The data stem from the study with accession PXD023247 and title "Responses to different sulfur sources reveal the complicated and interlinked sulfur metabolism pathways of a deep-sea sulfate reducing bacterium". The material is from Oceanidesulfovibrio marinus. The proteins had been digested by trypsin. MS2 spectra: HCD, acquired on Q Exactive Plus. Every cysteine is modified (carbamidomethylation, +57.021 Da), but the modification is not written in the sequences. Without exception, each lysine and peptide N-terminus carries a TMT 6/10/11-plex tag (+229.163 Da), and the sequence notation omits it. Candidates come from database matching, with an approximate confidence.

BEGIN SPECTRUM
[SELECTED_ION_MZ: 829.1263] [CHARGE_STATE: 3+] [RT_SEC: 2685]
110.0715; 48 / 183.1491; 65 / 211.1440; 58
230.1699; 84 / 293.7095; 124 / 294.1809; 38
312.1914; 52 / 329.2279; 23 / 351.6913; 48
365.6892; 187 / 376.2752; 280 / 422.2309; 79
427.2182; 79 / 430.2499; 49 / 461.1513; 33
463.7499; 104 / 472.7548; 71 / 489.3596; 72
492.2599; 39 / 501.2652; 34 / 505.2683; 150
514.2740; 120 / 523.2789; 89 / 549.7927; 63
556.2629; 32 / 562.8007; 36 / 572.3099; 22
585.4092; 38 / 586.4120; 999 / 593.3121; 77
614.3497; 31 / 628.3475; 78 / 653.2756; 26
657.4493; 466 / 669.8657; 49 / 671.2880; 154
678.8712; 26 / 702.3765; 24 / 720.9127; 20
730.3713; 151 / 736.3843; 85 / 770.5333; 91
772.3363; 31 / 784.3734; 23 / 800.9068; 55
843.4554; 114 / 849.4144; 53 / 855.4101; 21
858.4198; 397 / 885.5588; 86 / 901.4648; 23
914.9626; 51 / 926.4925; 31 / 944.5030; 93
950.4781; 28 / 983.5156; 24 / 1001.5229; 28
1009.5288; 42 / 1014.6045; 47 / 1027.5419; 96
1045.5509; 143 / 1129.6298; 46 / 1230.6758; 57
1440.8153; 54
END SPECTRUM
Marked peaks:
376.28,y1
489.36,y2
586.41,y3
293.71,y3++
657.45,y4
329.23,y4++
770.53,y5
885.56,y6
1014.60,y7
1129.63,y8
1230.68,y9
1440.82,y11
720.91,y11++
430.25,b2
593.31,b3
730.37,b4
365.69,b4++
843.46,b5
422.23,b5++
944.50,b6
472.75,b6++
1045.55,b7
523.28,b7++
628.35,b9++
678.87,b10++
736.38,b11++
800.91,b12++
858.42,b13++
914.96,b14++
950.48,b15++
926.49,b6-H2O
463.75,b6-H2O++
1027.54,b7-H2O
514.27,b7-H2O++
562.80,b8-H2O++
669.87,b10-H2O++
849.41,b13-H2O++
702.38,a4
183.15,int(PL-CO)
211.14,int(PL)
294.18,int(TPL-H2O)
312.19,int(TPL)
427.22,int(PLTD)
461.15,int(TDED)
556.26,int(PLTDE)
671.29,int(PLTDED)
110.07,Imm-H
230.17,tag ion
What it could be:
- AEYHLTTPLTDEDIAPLK [99%]
Monoisotopic mass: 2484.3518 Da | Share of listed intensity explained: 89% | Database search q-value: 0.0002 | Organism: Oceanidesulfovibrio marinus | Neutral mass: 2484.357 Da | Residues the ladder does not order: A1-E2, P8-L9